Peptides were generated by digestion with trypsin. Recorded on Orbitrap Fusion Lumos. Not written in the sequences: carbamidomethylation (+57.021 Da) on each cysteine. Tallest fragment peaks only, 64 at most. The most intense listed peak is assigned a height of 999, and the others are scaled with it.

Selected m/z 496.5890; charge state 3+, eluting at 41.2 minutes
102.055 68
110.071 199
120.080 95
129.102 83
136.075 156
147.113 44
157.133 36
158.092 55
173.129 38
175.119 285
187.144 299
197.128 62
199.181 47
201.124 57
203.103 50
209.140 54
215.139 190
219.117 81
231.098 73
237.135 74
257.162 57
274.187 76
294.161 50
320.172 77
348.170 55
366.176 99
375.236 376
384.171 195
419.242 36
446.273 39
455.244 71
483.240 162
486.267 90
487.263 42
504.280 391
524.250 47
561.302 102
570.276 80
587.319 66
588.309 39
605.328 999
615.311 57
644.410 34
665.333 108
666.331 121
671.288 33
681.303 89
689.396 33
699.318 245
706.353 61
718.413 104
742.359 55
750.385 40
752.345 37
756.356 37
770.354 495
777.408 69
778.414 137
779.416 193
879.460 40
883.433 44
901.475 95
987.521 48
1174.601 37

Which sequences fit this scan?
M[Oxidation]VHVSEALTETVR
Chance of being right: 0.98
Also possible: none in contention

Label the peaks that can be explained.
605.328 y5, 770.354 b7, 504.280 y4, 375.236 y3, 187.144 internal LT-CO, 175.119 y1, 699.318 b6, 110.071 imm. H, 384.171 b3, 215.139 internal LT, 483.240 b4, 718.413 y6, 901.475 y8-NH3, 486.267 y4-H2O, 681.303 b6-H2O, 219.117 a2, 570.276 b5, 320.172 b3-CH4SO, 274.187 y2, 237.135 internal VH, 231.098 internal TE, 455.244 a4, 102.055 imm. E, 587.319 y5-H2O, 197.128 internal LT-H2O, 706.353 b7-CH4SO, 201.124 internal TV, 257.162 y2-NH3, 158.092 y1-NH3, 742.359 a7, 209.140 internal VH-CO, 294.161 y5-H2O²⁺, 203.103 internal TE-CO, 987.521 y9-H2O, 883.433 b8, 173.129 internal TV-CO, 752.345 b7-H2O, 419.242 b4-CH4SO

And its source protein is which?
Alpha-2-macroglobulin (LOC113922167, A0A6J2D0A8), residues 723 to 735.

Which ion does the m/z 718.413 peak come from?
The ion y6 gives the peak at m/z 718.413; it corresponds to the last 6 residues (LTETVR), charge 1+.

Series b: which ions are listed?
b3, b4, b5, b6, b7 and b8.